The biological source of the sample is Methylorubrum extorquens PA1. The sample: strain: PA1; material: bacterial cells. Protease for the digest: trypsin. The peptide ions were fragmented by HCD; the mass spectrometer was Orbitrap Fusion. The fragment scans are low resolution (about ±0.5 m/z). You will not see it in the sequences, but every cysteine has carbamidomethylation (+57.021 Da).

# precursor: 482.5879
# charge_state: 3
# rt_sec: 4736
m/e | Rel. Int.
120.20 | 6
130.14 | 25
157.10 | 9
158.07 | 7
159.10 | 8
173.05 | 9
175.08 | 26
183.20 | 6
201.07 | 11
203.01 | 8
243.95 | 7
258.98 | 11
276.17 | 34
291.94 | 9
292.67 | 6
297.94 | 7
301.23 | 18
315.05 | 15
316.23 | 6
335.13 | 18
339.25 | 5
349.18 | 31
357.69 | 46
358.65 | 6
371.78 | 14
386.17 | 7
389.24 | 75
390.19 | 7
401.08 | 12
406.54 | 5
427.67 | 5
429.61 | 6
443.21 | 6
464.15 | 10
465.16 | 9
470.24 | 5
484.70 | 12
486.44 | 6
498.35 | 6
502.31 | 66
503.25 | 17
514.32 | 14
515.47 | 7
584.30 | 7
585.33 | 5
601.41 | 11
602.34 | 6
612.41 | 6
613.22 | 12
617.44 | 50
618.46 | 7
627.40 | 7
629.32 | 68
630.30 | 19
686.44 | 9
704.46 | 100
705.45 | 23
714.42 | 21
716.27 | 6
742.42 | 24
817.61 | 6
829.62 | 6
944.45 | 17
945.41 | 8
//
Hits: {"DNRGWLSDLLTR": "very high, 99%"}
Modifications: none
Formula: C62H100N20O20
Calculated mass: 1444.7423 Da
Residues whose order the peaks leave open: D1-R3
Peak labels: 157.10 = y1-18, 159.10 = immonium W, 175.08 = y1, 276.17 = y2, 371.78 = b6^2, 386.17 = b3, 389.24 = y3, 390.19 = y3 13C, 443.21 = b4, 502.31 = y4, 503.25 = y4 13C, 617.44 = y5, 618.46 = y5 13C, 627.40 = b11-18^2, 629.32 = b5, 630.30 = b5 13C, 686.44 = y6-18, 704.46 = y6, 705.45 = y6 13C, 742.42 = b6, 817.61 = y7, 944.45 = b8, 945.41 = b8 13C